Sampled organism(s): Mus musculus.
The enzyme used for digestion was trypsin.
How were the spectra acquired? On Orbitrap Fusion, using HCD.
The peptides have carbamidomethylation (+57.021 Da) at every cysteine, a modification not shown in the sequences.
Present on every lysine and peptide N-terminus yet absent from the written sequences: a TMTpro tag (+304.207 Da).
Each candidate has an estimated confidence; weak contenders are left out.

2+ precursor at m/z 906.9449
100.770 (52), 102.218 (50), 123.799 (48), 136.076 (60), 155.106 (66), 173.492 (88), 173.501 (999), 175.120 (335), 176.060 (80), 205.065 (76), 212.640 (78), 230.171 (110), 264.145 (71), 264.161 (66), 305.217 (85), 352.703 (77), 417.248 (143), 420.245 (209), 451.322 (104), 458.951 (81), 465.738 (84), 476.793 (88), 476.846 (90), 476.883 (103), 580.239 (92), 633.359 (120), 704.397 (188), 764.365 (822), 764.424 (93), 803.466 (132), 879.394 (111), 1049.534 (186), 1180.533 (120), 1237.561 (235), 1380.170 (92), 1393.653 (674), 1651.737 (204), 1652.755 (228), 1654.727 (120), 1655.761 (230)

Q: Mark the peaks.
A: 175.120 y1 +R; 417.248 y3 +LE; 764.365 y6 +SME; 879.394 y7 +D; 1180.533 y10 +AVM; 1237.561 y11 +G; 1393.653 y13 +GV; 420.245 b1 +D; 633.359 b4 +GVG; 704.397 b5 +A; 803.466 b6 +V; 1049.534 b8 +MD; 305.217 whole tag

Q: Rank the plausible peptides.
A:
1. DGVGAVMDSMELER	99%